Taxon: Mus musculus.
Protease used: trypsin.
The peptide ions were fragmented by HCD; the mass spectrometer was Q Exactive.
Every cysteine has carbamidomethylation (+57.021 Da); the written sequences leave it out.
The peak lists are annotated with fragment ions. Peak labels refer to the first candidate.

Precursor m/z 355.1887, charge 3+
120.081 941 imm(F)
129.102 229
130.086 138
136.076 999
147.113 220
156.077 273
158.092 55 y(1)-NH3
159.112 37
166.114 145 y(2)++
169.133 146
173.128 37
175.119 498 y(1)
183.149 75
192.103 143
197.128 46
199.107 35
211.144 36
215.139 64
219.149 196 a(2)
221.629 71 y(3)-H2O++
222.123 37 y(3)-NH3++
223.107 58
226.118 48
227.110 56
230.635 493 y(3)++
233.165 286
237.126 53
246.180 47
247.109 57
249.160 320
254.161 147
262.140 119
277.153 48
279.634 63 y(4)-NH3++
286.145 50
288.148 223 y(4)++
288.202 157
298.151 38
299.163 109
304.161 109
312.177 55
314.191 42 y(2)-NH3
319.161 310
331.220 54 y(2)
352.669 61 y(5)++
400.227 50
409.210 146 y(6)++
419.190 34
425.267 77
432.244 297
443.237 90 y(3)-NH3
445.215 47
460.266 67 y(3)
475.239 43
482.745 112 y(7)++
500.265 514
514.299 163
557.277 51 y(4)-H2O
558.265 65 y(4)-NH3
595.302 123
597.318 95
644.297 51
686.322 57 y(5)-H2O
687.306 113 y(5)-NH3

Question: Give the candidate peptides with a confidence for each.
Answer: VFIEN(deam)ERR
P(correct): 99%

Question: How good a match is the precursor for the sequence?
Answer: The theoretical m/z is 355.1892, which gives an error of -1.4 ppm.

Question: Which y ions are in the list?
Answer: y1, y2, y3, y4, y5, y6 and y7.

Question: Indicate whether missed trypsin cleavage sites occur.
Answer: 1 altogether: after R7.

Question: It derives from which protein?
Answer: Mucin-2 (Fcgbpl1, E9PVG8), residues 489 to 496.